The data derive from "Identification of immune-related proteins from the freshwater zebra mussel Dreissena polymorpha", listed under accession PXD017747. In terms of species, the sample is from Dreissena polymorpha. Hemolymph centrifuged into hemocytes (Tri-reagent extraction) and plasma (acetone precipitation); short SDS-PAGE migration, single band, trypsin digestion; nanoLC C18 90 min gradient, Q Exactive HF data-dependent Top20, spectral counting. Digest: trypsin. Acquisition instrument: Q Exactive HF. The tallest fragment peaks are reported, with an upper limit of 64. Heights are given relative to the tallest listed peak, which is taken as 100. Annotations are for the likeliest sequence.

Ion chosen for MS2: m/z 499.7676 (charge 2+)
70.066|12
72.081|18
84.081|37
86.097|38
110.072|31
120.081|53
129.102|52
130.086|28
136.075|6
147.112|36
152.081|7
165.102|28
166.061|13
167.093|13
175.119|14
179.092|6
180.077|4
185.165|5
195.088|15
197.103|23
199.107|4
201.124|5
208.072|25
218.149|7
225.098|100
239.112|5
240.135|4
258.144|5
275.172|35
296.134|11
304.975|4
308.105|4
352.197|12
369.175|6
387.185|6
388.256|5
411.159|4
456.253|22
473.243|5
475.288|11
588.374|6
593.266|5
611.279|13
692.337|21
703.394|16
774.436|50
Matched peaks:
| m/z | ion |
|---|---|
| 84.08 | immonium K-NH3 |
| 86.10 | immonium L/I |
| 110.07 | immonium H |
| 129.10 | y1-H2O+ |
| 130.09 | y1-NH3+ |
| 147.11 | y1+ |
| 197.10 | a2+ |
| 201.12 | y2-NH3+ |
| 218.15 | y2+ |
| 225.10 | b2+ |
| 258.14 | y3-NH3+ |
| 275.17 | y3+ |
| 296.13 | b3+ |
| 352.20 | y7++ |
| 387.19 | internal-ADLS |
| 388.26 | y4+ |
| 411.16 | b4+ |
| 456.25 | y9++ |
| 475.29 | y5+ |
| 588.37 | y6+ |
| 593.27 | b6-H2O+ |
| 611.28 | b6+ |
| 703.39 | y7+ |
| 774.44 | y8+ |
Leading candidate: SHADLSIGAK
Estimated probability: 0.99
Modified residues: none | Molecular formula: C42H71N13O15 | Calculated monoisotopic mass: 997.5193 Da | Precursor error: +1.4 ppm | Intensity explained: 67% | Backbone bonds with an ion: 9 of 9 | Protein: VWFD domain-containing protein (DPMN_057009, A0A9D4HU52)